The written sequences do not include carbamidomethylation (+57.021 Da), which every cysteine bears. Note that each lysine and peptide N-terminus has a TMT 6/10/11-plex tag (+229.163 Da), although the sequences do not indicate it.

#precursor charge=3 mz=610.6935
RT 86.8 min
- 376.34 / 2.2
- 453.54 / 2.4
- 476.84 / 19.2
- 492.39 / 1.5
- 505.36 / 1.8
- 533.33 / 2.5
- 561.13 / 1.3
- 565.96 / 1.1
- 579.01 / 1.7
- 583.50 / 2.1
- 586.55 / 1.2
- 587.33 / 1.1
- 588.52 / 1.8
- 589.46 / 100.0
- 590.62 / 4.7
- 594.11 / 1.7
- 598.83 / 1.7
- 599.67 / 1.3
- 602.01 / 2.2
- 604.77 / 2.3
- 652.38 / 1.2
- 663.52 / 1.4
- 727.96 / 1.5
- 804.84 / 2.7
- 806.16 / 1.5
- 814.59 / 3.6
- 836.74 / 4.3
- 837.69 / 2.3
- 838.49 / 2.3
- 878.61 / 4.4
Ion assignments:
m/z 589.46: b6++
m/z 476.84: b4++
m/z 878.61: y5
m/z 533.33: b5++
m/z 604.77: p-H2O+++
m/z 376.34: y1
Peptide matches:
1) SKYDILM[Oxidation]EK: confident
Modifications: oxidation on M7
Theoretical neutral mass: 1829.0577 Da
Intensity explained: 73%
Cleavages seen: 4 of 8
Species: Homo sapiens

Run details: The origin of the sample is Homo sapiens. Experimental condition: run type: fraction series; strain: Jurkat; material: cells; health: T-cell acute lymphoblastic leukemia cell line; time: 4 hours; tmt channels: vehicle (DMSO) x3, ALV1 1 µM, ALV2 1 µM; fraction: 14. Digestion protease: trypsin. Peptides were fragmented with CID and the spectra were recorded on Orbitrap Fusion Lumos. Low-resolution MS/MS; allow 0.5 m/z on fragment masses.